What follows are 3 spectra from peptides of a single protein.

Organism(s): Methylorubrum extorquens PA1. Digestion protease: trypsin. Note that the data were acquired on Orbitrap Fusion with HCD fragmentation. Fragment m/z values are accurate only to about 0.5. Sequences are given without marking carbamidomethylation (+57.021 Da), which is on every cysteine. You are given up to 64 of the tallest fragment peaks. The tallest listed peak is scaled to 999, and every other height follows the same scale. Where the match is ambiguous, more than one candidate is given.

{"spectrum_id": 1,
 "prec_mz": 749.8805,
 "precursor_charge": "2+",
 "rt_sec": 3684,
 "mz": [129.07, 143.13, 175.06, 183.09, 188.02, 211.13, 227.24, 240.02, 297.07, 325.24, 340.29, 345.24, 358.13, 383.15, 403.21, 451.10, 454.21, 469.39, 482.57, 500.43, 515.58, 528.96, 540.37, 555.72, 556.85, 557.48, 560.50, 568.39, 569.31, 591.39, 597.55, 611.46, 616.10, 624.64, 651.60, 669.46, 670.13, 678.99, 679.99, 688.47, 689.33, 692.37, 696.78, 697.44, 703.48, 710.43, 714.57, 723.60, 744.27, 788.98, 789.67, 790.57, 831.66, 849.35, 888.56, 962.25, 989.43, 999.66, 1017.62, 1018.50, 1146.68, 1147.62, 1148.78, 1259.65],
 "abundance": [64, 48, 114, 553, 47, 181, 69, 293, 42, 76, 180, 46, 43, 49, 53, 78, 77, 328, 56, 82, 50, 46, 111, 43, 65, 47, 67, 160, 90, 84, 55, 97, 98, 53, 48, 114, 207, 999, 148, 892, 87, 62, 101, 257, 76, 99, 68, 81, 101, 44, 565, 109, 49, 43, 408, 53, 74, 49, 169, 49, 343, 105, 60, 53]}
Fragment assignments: y_1 (175.06), y_3 (403.21), y_5 (591.39), y_6 (688.47), y_7 (789.67), y_8 (888.56), y_9 (1017.62), y_10 (1146.68), y_11 (1259.65), y_12++ (678.99), y_13++ (714.57), b_2 (143.13), b_6 (611.46), b_7 (710.43), y_9-H2O (999.66), y_9-H2O++ (500.43), y_12-H2O++ (670.13), b_7-H2O (692.37), a_4 (325.24), y_6 isotope (689.33), y_7 isotope (790.57), y_9 isotope (1018.50), y_10 isotope (1147.62)
Interpretation: AAPIEEVTPGMIDR
Confidence: 99%

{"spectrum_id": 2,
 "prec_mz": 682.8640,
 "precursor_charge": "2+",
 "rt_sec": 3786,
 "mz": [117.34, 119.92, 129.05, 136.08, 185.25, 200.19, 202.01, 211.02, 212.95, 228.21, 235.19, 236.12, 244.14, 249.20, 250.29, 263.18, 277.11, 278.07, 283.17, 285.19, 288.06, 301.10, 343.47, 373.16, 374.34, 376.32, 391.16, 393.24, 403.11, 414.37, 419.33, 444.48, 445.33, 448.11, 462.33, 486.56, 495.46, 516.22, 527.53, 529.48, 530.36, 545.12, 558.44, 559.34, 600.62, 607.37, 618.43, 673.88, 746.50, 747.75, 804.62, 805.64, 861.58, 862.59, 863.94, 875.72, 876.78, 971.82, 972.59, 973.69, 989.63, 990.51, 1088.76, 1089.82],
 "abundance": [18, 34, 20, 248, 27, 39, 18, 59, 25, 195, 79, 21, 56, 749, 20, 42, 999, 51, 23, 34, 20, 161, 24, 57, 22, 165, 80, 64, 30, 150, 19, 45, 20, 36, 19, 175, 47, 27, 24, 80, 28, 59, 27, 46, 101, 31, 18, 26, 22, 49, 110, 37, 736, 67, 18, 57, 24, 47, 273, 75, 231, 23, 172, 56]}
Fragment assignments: y_2 (244.14), y_4 (414.37), y_5 (529.48), y_6 (600.62), y_8 (804.62), y_9 (861.58), y_10 (989.63), y_10++ (495.46), y_11 (1088.76), b_2 (277.11), b_3 (376.32), b_6 (618.43), y_10-NH3 (972.59), a_2 (249.20), y_3 or y_6++ (301.10), b_4-H2O or y_10-H2O++ (486.56), imm. Y (136.08), y_5 isotope (530.36), y_8 isotope (805.64), y_9 isotope (862.59), y_10-NH3 isotope (973.69), y_10 isotope (990.51), y_11 isotope (1089.82)
Interpretation: IYVQGGFADIGPK
Confidence: 99%

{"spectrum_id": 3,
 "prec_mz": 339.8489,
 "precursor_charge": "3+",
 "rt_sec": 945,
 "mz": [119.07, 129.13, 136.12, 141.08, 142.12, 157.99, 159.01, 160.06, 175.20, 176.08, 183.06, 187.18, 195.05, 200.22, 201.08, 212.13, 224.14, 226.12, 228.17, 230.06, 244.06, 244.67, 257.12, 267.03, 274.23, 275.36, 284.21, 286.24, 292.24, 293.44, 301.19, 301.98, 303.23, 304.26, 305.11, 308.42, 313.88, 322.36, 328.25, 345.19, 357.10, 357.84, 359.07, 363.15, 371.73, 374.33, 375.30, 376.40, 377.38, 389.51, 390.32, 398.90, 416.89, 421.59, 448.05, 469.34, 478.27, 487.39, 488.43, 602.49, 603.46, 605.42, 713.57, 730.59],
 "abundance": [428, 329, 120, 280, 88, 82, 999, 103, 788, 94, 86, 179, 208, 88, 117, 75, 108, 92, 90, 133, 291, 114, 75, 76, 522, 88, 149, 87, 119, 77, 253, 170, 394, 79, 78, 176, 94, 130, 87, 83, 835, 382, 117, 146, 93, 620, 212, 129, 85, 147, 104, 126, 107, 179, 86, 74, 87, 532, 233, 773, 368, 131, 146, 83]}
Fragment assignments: y_1 (175.20), y_2 (303.23), y_3 (374.33), y_4 (487.39), y_5 (602.49), b_2 (187.18), y_2-NH3 (286.24), b_5-H2O++ (257.12), b_6-H2O++ (313.88), a_2 (159.01), y_3 isotope (375.30), y_4 isotope (488.43), y_5 isotope (603.46)
Interpretation: DATQDLAKR
Confidence: 99%

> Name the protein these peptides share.
ATP synthase epsilon chain (atpC, A0A1S1P610).

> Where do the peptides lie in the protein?
IYVQGGFADIGPK (62-74), AAPIEEVTPGMIDR (83-96), DATQDLAKR (106-114).

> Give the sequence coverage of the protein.
Coverage 27% (36/133 residues).